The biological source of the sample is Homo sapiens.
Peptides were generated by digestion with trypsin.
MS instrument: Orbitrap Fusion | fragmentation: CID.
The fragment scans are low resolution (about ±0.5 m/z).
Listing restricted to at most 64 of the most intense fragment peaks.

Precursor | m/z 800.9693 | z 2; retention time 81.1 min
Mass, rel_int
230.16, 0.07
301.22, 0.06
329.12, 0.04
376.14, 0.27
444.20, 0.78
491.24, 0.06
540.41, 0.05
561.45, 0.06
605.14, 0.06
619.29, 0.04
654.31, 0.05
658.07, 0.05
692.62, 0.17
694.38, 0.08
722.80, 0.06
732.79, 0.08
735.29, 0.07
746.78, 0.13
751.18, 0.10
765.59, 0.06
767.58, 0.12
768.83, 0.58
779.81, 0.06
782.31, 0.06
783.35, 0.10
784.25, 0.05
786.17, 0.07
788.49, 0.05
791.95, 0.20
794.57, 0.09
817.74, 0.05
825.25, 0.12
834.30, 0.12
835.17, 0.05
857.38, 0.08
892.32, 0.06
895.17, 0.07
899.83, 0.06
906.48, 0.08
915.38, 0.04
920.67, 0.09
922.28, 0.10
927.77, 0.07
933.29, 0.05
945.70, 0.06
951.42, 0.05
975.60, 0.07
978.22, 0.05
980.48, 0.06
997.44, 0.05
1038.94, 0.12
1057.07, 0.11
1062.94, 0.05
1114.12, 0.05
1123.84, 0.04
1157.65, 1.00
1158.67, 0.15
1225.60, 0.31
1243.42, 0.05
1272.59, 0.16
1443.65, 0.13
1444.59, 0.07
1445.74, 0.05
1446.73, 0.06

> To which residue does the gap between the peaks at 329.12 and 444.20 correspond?
A gap of 115.08 fits aspartate (D), residue mass 115.03.

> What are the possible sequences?
[TMT6plex]-VDPLLSQQDK[TMT6plex]
Confidence in the match: very high, 99%
Other contenders: -

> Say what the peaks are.
376.14  y1
491.24  y2
619.29  y3
834.30  y5
1157.65  y8
1272.59  y9
329.12  b1
444.20  b2
654.31  b4
767.58  b5
1225.60  b9
301.22  a1
791.95  p-H2O++
835.17  y5 M+1
1158.67  y8 M+1

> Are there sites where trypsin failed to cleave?
There are none.

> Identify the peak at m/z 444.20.
m/z: 444.20 | Ion: b2 | Description: the first 2 residues (VD), charge 1+

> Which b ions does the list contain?
b1, b2, b4, b5 and b9.